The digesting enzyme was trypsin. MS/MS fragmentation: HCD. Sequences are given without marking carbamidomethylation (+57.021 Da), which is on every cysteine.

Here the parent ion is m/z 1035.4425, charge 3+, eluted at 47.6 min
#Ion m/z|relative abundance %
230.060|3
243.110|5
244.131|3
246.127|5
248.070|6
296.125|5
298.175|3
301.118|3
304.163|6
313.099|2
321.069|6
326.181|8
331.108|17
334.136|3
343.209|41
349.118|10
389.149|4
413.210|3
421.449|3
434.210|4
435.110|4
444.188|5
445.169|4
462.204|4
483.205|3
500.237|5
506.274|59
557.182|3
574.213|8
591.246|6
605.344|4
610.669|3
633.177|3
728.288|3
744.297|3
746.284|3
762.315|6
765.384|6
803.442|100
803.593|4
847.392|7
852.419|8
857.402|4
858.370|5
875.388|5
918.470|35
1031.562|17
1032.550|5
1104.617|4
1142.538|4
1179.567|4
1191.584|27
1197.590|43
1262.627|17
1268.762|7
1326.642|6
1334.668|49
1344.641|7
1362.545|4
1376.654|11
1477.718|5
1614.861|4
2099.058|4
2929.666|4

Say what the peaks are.
y3 +PAR = 343.209; y4 +Y = 506.274; y5 +V = 605.344; y7 +PT = 803.442; y8 +D = 918.470; y9 +I = 1031.562; y10 +C = 1191.584; y11 +A = 1262.627; y12 +N = 1376.654; y13 +T = 1477.718; b2 +CS = 248.070; b3 +T = 349.118; b4 +L = 462.204; b5 +E = 591.246; b7 +NG = 762.315; b8 +I = 875.388; y3-NH3 = 326.181; b2-H2O = 230.060; b3-H2O = 331.108; b4-H2O = 444.188; b7-H2O = 744.297; b8-NH3 = 858.370; a4 = 434.210; PTV internal = 298.175; CC internal = 321.069; CID internal = 389.149; CCN internal = 435.110

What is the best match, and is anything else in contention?
CSTLENGITGCCCNTNACIDPTVYPAR
Match confidence: almost certain
Next best: none found

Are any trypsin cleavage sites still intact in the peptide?
No missed sites.

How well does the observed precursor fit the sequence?
Calculated m/z: 1035.4381; error: +4.2 ppm.